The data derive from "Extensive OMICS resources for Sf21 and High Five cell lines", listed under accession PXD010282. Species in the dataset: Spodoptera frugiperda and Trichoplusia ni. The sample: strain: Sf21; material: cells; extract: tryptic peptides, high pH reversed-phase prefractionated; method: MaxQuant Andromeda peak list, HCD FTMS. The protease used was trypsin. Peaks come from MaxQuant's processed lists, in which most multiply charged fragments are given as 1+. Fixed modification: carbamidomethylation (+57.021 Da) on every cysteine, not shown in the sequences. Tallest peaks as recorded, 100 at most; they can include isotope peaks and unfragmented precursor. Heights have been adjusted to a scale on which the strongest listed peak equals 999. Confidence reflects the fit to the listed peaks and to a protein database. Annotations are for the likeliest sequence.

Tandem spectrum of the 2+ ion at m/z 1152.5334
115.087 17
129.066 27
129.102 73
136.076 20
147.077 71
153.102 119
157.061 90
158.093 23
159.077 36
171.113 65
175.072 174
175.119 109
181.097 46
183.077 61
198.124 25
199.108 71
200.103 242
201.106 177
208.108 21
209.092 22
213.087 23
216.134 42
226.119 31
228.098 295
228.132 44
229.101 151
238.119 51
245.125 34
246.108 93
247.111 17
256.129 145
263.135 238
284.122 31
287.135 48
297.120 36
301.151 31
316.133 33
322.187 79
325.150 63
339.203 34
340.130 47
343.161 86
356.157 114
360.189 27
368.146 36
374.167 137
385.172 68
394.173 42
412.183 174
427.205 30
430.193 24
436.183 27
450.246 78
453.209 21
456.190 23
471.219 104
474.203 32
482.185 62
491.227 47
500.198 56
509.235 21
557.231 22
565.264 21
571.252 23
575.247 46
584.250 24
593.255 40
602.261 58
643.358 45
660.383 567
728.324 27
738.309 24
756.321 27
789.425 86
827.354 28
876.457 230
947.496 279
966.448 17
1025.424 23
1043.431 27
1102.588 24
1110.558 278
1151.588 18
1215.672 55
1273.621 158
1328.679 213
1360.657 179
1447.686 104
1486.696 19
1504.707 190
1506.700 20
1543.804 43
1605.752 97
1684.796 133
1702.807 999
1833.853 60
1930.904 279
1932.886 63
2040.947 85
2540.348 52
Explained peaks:
- y1 +R, 175.119
- y2 +F, 322.187
- y3 +Q, 450.246
- y5 +PI, 660.383
- y6 +E, 789.425
- y7 +S, 876.457
- y8 +A, 947.496
- y9 +Y, 1110.558
- y10 +Y, 1273.621
- y11 +S, 1360.657
- y12 +S, 1447.686
- y13 +G, 1504.707
- y14 +T, 1605.752
- y15 +P, 1702.807
- y16 +M, 1833.853
- y17 +P, 1930.904
- b2 +SS, 175.072
- b3 +A, 246.108
- b4 +Q, 374.167
- b5 +P, 471.219
- b6 +M, 602.261
- y1-NH3, 158.093
- y5-NH3, 643.358
- y13-H2O, 1486.696
- y15-H2O, 1684.796
- y18-H2O, 2040.947
- b2-H2O, 157.061
- b3-H2O, 228.098
- b4-H2O, 356.157
- b5-H2O, 453.209
- b6-H2O, 584.250
- a2, 147.077
- internal-SA, 159.077
- internal-PT-CO, 171.113
- internal-PT-H2O, 181.097
- internal-QP-CO, 198.124
- internal-PT, 199.108
- internal-AQ, 200.103
- internal-PM-CO, 201.106
- internal-QP, 226.119
- internal-PM, 229.101
- internal-PTG-H2O, 238.119
- internal-PTG, 256.129
- internal-SAQ, 287.135
- internal-PIQ, 339.203
- internal-PTGS, 343.161
- internal-ASEP, 385.172
- internal-PTGSS, 430.193
- internal-PMPTGS, 571.252
- internal-PTGSSY, 593.255
- Y immonium, 136.076
- b3 M+1, 247.111
Leading candidate: SSAQPMPTGSSYYASEPIQFR
Estimated probability: 99%
Not ruled out: n/a
Share of listed intensity explained: 74% | Cleavages seen: 18 of 20 | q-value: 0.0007 | From protein: SFRICE_001244 (LOC118271247, A0A2H1V8B2) | Protein positions: 24-44 | Taxon: Spodoptera frugiperda | Neutral mass: 2303.052 Da